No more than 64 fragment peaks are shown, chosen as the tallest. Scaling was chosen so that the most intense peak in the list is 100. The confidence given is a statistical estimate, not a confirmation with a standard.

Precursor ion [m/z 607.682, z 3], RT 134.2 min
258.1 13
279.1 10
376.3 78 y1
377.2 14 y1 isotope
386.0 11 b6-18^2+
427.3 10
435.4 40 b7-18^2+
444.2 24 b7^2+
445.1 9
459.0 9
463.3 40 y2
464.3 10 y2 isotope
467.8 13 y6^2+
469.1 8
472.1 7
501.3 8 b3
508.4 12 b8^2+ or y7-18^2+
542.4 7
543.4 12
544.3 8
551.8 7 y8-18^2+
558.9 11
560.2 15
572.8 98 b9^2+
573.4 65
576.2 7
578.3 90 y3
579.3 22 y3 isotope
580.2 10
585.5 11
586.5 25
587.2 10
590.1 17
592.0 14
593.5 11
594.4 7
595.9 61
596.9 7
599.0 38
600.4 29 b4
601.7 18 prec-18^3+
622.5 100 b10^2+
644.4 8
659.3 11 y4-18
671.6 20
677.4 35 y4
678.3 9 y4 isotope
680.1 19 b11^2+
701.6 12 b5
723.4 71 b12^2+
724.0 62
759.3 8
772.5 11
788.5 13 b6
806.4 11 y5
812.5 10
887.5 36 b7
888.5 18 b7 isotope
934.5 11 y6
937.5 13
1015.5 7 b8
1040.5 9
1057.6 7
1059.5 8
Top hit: [TMT6plex]-GTIVTSVQEVDSK[TMT6plex], firm
Molecular formula: C73[13C]8H139N17[15N]2O27
Theoretical neutral mass: 1820.0297 Da
Matched intensity: 61%
Bonds covered: 10 of 12
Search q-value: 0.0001
From protein: Basigin (Bsg, P26453)
Position in protein: 140-152
Protein's organism: Rattus norvegicus
Measured neutral mass: 1820.024 Da
Peptide ends: one end was not made by the enzyme
Order taken from the database: G1-I3

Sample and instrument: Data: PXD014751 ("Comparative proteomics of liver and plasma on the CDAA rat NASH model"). Sample species: Rattus norvegicus. The sample: strain: Han Wistar (RjHan:WI); time: 12 weeks on diet; diet: CDAA and CSAA animals mixed in one TMT plex. enzyme=trypsin. Spectra from Orbitrap Fusion Lumos, fragmentation method CID. Expect fragment mass errors of up to 0.5 m/z.